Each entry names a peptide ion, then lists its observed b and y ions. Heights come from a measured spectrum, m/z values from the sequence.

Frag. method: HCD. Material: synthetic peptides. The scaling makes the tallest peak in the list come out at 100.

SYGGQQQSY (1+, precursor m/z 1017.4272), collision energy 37
182.081	55	y1
251.103	100	b2
269.113	55	y2
308.124	39	b3
365.146	25	b4
397.172	5	y3
493.204	29	b5
621.263	13	b6

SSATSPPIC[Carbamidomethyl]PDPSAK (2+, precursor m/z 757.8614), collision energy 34
147.113	8	y1
175.071	8	b2
218.150	7	y2
246.108	5	b3
305.182	4	y3
347.156	7	b4
402.235	95	y4
434.188	4	b5
492.745	7	y9^2+
517.262	1	y5
541.271	56	y10^2+
614.314	31	y6
774.345	23	y7
887.429	6	y8
984.482	39	y9
1081.535	100	y10
1168.567	17	y11
1269.614	3	y12

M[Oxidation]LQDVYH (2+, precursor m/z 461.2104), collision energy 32
156.077	100	y1
261.127	7	b2
319.140	47	y2
389.185	4	b3
418.208	11	y3
504.212	5	b4
533.235	19	y4
603.281	1	b5
661.294	14	y5
774.378	8	y6

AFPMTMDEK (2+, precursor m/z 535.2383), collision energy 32
147.113	7	y1
219.113	15	b2
276.155	27	y2
312.139	2	y5^2+
391.182	7	y3
426.186	100	y7^2+
499.720	2	y8^2+
522.223	8	y4
623.271	45	y5
754.311	33	y6
851.364	71	y7

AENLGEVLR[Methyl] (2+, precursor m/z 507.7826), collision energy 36
189.135	19	y1
201.087	35	b2
302.219	7	y2
315.130	24	b3
401.287	17	y3
428.214	1	b4
530.330	14	y4
587.351	100	y5
700.435	23	y6
814.478	37	y7
943.521	1	y8

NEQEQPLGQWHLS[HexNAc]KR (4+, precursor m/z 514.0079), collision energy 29
175.119	13	y1
244.093	20	b2
303.214	2	y2
372.151	33	b3
475.593	49	y10^3+
501.194	47	b4
515.277	9	y6^2+
579.307	2	y7^2+
593.325	6	y3
607.817	100	y8^2+
629.253	41	b5
664.359	23	y9^2+
706.409	7	y4
712.886	93	y10^2+
726.305	9	b6
843.468	7	y5
1029.548	2	y6

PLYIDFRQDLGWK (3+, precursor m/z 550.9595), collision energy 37
147.113	81	y1
211.144	86	b2
333.192	39	y2
374.207	30	b3
390.214	36	y3
451.746	2	y7^2+
487.292	2	b4
503.298	68	y4
525.280	100	y8^2+
574.790	2	b9^2+
582.793	17	y9^2+
602.318	10	b5
618.325	2	y5
639.336	23	y10^2+
720.867	70	y11^2+
746.383	5	y6
777.409	37	y12^2+
902.484	8	y7
905.488	2	b7
1049.553	24	y8
1148.573	8	b9
1164.580	39	y9
1277.664	14	y10
1318.679	7	b11

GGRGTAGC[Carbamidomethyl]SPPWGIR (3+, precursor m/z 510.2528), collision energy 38
175.119	17	y1
271.151	4	b3
279.143	2	b7^2+
288.203	3	y2
314.682	23	y5^2+
345.224	13	y3
363.208	30	y6^2+
429.220	5	b5
500.258	13	b6
531.304	23	y4
557.279	37	b7
628.357	100	y5
717.310	9	b8
725.409	60	y6
804.342	11	b9
812.441	16	y7

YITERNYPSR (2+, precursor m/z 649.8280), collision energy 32
175.119	100	y1
262.151	5	y2
277.155	44	b2
359.204	44	y3
378.202	9	b3
396.709	83	y6^2+
461.230	8	y7^2+
470.730	5	b7^2+
511.754	17	y8^2+
522.267	24	y4
562.772	3	b9^2+
568.296	15	y9^2+
636.310	42	y5
663.346	14	b5
777.389	17	b6
940.452	39	b7
1022.501	6	y8
1124.537	33	b9

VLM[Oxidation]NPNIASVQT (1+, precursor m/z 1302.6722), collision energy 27
248.124	3	y2
360.195	7	b3
434.225	1	y4
474.238	27	b4
505.262	2	y5
571.291	6	b5
618.346	4	y6
685.334	32	b6
798.418	100	b7
829.441	69	y8
869.455	77	b8
943.484	10	y9
956.487	32	b9
1055.555	37	b10
1090.520	5	y10
1183.614	18	b11
1203.604	1	y11

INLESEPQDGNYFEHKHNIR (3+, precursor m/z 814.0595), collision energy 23
228.134	35	b2
341.218	15	b3
470.261	12	b4
686.336	12	b6
707.852	8	y11^2+
877.922	100	y14^2+
942.443	15	y15^2+
985.959	58	y16^2+
1050.480	31	y17^2+
1107.022	35	y18^2+
1164.044	4	y19^2+

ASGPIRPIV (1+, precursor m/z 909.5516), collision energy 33
313.151	9	b4
328.223	24	y3
426.235	14	b5
484.324	5	y4
582.336	100	b6
679.389	3	b7
694.461	6	y6
751.482	6	y7
792.473	18	b8
838.515	3	y8

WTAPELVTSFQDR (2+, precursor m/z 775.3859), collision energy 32
175.119	16	y1
288.134	14	b2
290.146	3	y2
359.171	3	b3
418.204	4	y3
565.273	8	y4
596.304	24	y10^2+
631.822	5	y11^2+
652.305	23	y5
753.353	77	y6
852.421	53	y7
965.505	39	y8
1094.548	25	y9
1191.600	100	y10
1262.638	35	y11
1363.685	10	y12

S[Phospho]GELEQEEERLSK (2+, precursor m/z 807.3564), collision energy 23
147.113	14	y1
234.145	21	y2
347.229	6	y3
354.070	18	b3
467.154	7	b4
503.330	18	y4
574.283	8	y9^2+
596.196	16	b5
630.825	54	y10^2+
632.373	14	y5
695.346	21	y11^2+
723.857	100	y12^2+
761.415	16	y6
890.458	16	y7
1018.516	26	y8
1147.559	19	y9
1267.484	7	b10
1380.568	8	b11